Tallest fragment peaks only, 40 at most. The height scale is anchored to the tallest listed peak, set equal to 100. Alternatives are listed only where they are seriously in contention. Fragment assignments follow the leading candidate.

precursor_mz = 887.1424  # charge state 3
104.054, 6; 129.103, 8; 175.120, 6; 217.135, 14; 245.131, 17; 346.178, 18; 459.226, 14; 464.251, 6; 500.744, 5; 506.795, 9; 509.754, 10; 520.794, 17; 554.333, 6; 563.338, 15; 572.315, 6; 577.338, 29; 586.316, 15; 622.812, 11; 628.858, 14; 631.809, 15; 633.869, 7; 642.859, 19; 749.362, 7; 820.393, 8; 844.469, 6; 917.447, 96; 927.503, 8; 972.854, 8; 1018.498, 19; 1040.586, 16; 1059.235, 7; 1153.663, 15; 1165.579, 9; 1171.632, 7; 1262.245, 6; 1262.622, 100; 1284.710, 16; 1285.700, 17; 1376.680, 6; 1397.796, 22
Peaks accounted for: 175.120 y1 +R, 749.362 y7, 820.393 y8 +A, 917.447 y9 +P, 459.226 y9++, 1018.498 y10 +T, 509.754 y10++, 1165.579 y11 +F, 1262.622 y12 +P, 631.809 y12++, 554.333 b6, 927.503 b9 +PEF, 464.251 b9++, 1040.586 b10 +I, 520.794 b10++, 1153.663 b11 +L, 577.338 b11++, 1284.710 b12 +M, 642.859 b12++, 1397.796 b13 +L, 500.744 y10-H2O++, 622.812 y12-H2O++, 245.131 internal LM, 346.178 internal PFT, 104.054 immonium M
Possible peptides:
  LPGASKPEFILMLPFTPASSANNTR, probability 99%
Mods: none
Calculated mass: 2658.3840 Da
Error: +8.0 ppm
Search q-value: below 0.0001
Species: Acididesulfobacillus acetoxydans

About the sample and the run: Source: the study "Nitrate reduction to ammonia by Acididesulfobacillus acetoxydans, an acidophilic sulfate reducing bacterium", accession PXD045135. The biological material was derived from Acididesulfobacillus acetoxydans. Experimental condition: strain: DSM 29876; material: cells; medium: anoxic basal medium with glycerol and yeast extract; time: mid-exponential phase; treatment: nitrate as electron acceptor (20 mM nitrate). Digestion of the proteins employed trypsin. The spectra come from Orbitrap Exploris 480, and fragmentation was by HCD.